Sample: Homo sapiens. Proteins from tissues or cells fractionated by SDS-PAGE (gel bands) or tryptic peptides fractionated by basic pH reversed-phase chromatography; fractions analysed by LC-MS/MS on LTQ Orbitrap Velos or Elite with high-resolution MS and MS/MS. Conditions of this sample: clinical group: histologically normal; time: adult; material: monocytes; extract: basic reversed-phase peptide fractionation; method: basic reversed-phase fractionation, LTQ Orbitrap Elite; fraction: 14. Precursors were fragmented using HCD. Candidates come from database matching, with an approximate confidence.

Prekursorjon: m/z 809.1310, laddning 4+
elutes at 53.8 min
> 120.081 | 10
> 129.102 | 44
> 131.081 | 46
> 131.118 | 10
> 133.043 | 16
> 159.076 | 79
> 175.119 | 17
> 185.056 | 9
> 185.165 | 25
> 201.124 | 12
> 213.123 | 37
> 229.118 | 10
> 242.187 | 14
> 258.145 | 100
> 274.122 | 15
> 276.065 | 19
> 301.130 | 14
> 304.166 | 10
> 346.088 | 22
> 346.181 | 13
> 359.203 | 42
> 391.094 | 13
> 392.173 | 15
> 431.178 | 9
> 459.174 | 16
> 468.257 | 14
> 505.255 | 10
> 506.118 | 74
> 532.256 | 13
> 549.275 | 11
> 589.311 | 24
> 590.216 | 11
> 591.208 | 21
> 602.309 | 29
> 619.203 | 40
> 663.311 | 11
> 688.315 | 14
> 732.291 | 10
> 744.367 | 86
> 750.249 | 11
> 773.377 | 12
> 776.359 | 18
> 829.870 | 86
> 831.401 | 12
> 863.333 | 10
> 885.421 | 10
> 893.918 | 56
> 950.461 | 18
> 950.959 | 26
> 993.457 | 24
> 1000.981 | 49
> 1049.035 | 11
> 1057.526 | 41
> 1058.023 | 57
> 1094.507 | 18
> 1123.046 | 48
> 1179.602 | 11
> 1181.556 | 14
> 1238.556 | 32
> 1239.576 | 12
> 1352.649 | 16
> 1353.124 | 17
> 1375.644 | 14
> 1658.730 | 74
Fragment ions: 175.119 y1 +R, 392.173 y3 +GC(cam), 505.255 y4 +L, 602.309 y5 +P, 773.377 y7 +GN, 993.457 y9 +YG, 1094.507 y10 +T, 1238.556 y12 +GS, 688.315 y13++ +H, 1658.730 y16 +PGE, 829.870 y16++, 893.918 y17++ +K, 950.461 y18++ +I, 1000.981 y19++ +T, 1057.526 y20++ +L, 1123.046 y21++ +M, 1179.602 y22++ +I, 159.076 b2 +SA, 258.145 b3 +V, 131.081 a2, 201.124 int. DI-CO, 229.118 int. DI, 242.187 int. IK, 274.122 int. LC(cam), 276.065 int. C(cam)D, 346.088 int. DDD, 346.181 int. MLT, 391.094 int. C(cam)DD, 459.174 int. DDDI, 506.118 int. C(cam)DDD, 133.043 imm(C(cam)), 950.959 y18++ isotope, 1058.023 y20++ isotope
Possible sequences:
#1 SAVLC(cam)DDDIMLTIKPGEHGSTYGGNPLGC(cam)R - 99%
Modified residues: carbamidomethylation on C5 and carbamidomethylation on C29
Chemical formula: C135H217N39O47S3
Theoretical neutral mass: 3232.4951 Da
Error: -0.1 ppm
Explained intensity: 65%
Cleavages seen: 18 of 29
Protein's organism: Homo sapiens
Observed mass: 3232.495 Da
Order not shown by the fragments: S1-A2, L4-D8, P15-E17, G19-S20, Y22-G23, G24-N25, G28-C29